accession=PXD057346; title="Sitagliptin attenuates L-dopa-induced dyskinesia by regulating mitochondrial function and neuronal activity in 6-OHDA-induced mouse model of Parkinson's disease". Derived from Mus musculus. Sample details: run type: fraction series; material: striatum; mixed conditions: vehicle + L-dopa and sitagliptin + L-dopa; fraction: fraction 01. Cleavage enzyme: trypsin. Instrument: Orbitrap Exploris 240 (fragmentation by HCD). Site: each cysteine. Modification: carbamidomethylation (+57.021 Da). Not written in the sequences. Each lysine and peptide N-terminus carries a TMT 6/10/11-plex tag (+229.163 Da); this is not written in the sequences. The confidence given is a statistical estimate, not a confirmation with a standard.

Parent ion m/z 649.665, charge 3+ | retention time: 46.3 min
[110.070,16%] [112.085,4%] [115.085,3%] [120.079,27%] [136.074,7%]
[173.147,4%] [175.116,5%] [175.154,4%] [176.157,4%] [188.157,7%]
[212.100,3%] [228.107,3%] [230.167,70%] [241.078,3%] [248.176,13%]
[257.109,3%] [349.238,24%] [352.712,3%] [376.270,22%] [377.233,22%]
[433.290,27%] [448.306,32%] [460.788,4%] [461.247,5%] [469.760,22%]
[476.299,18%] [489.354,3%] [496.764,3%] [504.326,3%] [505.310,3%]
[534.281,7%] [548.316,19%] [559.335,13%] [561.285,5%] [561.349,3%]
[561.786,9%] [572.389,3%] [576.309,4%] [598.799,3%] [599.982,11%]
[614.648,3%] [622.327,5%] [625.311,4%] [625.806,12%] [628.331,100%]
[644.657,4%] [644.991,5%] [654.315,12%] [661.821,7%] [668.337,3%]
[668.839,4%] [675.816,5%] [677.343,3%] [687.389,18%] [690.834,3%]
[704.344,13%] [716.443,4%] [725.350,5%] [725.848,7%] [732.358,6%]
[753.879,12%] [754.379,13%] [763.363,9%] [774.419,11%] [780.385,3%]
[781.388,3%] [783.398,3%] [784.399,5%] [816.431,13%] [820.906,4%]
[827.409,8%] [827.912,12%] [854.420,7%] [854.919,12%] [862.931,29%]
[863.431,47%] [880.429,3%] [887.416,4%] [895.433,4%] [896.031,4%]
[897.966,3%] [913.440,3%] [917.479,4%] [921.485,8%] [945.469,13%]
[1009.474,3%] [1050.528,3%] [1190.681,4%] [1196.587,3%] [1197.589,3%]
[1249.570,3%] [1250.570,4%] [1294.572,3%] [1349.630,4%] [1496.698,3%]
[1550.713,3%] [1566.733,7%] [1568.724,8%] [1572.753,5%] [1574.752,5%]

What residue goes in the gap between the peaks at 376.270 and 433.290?
A gap of 57.020 fits glycine (G), residue mass 57.021.

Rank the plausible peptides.
FVM(+15.99)QEEFSRDGK, firm, 99%

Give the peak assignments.
376.270,y1
433.290,y2
548.316,y3
352.712,y4 2+
469.760,y6 2+
534.281,y7 2+
1196.587,y8
598.799,y8 2+
377.233,b1
476.299,b2
880.429,b5
1009.474,b6
687.389,y4-NH3
774.419,y5-NH3
921.485,y6-NH3
461.247,y6-NH3 2+
1050.528,y7-NH3
654.315,y9-NH3 2+
559.335,b3-CH4SO
816.431,b5-CH4SO
945.469,b6-CH4SO
349.238,a1
448.306,a2
628.331,prec-CH4SO 3+
112.085,imm R-NH3
120.079,imm F
230.167,intact tag
1197.589,y8 13C

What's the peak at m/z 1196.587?
Identity of m/z 1196.587: y8 - the last 8 residues (EEFSRDGK), charge 1+.

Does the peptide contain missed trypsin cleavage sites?
Total missed: 1 (after R9).

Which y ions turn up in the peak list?
y1, y2, y3, y4, y6, y7 and y8.

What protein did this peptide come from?
Protein disulfide-isomerase A3 (Pdia3, P27773), residues 336 to 347.